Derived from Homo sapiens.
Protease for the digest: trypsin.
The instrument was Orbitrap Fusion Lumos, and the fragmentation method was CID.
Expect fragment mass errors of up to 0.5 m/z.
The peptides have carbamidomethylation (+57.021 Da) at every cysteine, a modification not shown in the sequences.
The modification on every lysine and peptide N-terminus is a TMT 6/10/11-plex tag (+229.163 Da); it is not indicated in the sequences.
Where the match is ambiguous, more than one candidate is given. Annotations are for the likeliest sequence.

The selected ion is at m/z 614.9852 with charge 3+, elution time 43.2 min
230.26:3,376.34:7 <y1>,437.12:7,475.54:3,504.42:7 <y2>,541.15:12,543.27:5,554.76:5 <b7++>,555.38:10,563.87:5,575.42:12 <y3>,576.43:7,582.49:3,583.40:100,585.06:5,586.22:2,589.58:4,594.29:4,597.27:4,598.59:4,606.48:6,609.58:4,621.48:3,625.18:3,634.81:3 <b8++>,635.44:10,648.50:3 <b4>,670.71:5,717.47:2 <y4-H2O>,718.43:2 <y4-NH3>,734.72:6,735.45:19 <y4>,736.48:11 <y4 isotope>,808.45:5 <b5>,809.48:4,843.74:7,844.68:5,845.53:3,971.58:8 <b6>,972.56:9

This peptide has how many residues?
Peptide length = 11 residues.

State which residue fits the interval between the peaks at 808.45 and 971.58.
Gap of 163.13 observed, consistent with residue mass 163.06 for tyrosine (Y).

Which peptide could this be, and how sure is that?
ALAYCYHCAQK
Estimated confidence: near certain, 99%
Alternatives: -

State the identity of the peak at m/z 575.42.
The ion observed at m/z 575.42 is y3. It represents the last 3 residues (AQK), charge 1+.

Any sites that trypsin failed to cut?
None.

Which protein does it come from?
Zinc finger CCHC domain-containing protein 7 (ZCCHC7, Q8N3Z6), residues 346 to 356.